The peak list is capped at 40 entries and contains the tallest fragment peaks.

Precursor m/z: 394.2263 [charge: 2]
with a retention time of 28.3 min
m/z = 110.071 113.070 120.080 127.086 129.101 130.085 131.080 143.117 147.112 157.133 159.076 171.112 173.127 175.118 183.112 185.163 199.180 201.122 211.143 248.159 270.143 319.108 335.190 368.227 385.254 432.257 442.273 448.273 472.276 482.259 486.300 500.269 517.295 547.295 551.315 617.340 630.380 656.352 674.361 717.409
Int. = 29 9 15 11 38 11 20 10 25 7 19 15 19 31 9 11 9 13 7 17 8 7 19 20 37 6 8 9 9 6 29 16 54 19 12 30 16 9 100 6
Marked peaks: [(674.361, "y6"), (385.254, "y3"), (175.118, "y1"), (617.340, "y5"), (486.300, "y4"), (368.227, "y3-NH3"), (171.112, "b2"), (143.117, "a2"), (656.352, "y6-H2O")]
Leading candidate: LGMTPIR, 99%
Mods: none
Molecular formula: C34H62N10O9S
Monoisotopic mass: 786.4422 Da
Explained intensity: 38%
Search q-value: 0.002
Species: Homo sapiens
Residues whose order the peaks leave open: P5-I6

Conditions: Source species: Homo sapiens. Sample conditions: strain: A549; material: cell lysate immunoprecipitate; extract: anti-FLAG immunoprecipitation. The enzyme used for digestion was trypsin. Which instrument and fragmentation? Orbitrap Exploris 480 and HCD.